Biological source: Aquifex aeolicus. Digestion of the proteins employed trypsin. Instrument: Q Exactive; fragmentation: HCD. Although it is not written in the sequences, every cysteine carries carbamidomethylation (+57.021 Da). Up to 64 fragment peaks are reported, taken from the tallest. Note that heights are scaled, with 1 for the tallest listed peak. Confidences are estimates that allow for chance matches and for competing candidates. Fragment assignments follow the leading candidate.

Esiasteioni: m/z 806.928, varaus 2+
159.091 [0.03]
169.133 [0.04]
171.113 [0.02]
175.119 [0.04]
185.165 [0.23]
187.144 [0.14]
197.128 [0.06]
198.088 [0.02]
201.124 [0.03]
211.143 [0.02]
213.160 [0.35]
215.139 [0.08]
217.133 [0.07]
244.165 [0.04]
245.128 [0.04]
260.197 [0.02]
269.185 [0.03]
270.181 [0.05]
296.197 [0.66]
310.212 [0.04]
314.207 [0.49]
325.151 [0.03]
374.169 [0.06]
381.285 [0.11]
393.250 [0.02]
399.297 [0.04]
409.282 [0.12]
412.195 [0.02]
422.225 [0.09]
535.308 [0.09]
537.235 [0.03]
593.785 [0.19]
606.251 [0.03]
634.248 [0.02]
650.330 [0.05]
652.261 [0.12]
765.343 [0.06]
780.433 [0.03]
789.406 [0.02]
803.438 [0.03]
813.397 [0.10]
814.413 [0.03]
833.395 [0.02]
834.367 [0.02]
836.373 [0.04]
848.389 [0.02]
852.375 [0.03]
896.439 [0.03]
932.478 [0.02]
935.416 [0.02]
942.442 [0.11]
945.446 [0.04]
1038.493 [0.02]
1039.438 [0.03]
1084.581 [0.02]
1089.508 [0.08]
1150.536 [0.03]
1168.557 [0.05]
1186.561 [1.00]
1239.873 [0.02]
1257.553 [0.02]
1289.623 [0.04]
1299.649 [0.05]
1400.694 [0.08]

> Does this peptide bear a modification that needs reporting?
Nope.

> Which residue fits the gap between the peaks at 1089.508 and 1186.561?
Peak-to-peak difference 97.053; matches proline (P), residue mass 97.053.

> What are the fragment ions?
y4 422.23, y5 535.31, y6 650.33, y7 813.40, y8 942.44, y9 1089.51, y10 1186.56, y10^2 593.79, y11 1299.65, y12 1400.69, b2 213.16, b3 314.21, y10-H2O 1168.56, b3-H2O 296.20, b4-H2O 409.28, a2 185.17, int(LT-CO) 187.14, int(LT-H2O) 197.13, int(IS) 201.12, int(IP) 211.14, int(LT) 215.14, int(PF-CO) 217.13, int(PF) 245.13, int(PFE) 374.17, int(PFEY) 537.24, int(PFEYD) 652.26, int(PFEYDI) 765.34

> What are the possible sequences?
1. VLTIPFEYDISTSK, 99%

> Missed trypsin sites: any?
The peptide contains none.